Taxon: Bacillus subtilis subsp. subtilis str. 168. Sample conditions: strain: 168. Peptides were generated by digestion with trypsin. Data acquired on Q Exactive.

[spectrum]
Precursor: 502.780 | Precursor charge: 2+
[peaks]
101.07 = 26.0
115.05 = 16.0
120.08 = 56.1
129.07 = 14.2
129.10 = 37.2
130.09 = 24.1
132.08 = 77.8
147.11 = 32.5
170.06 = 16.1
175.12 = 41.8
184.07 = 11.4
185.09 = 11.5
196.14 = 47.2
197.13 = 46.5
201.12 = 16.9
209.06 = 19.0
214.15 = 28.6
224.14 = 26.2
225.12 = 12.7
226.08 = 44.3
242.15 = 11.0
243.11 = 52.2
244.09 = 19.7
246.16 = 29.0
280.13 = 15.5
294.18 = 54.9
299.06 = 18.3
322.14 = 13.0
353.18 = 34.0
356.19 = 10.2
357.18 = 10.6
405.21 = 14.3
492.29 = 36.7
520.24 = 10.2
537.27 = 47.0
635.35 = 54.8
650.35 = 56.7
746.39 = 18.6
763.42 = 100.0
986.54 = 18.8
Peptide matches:
1. QLQE(me)FVAR (probable, 90%)
Mods: methylation on E4
Matched intensity: 30%
Bond coverage: 5 of 7
Observed mass: 1003.545 Da
Matched peaks: 101.07 -> a1, 120.08 -> imm F, 175.12 -> y1, 214.15 -> a2, 224.14 -> b2-H2O, 225.12 -> b2-NH3, 242.15 -> b2, 246.16 -> y2, 353.18 -> b3-NH3, 492.29 -> y4, 635.35 -> y5, 746.39 -> y6-NH3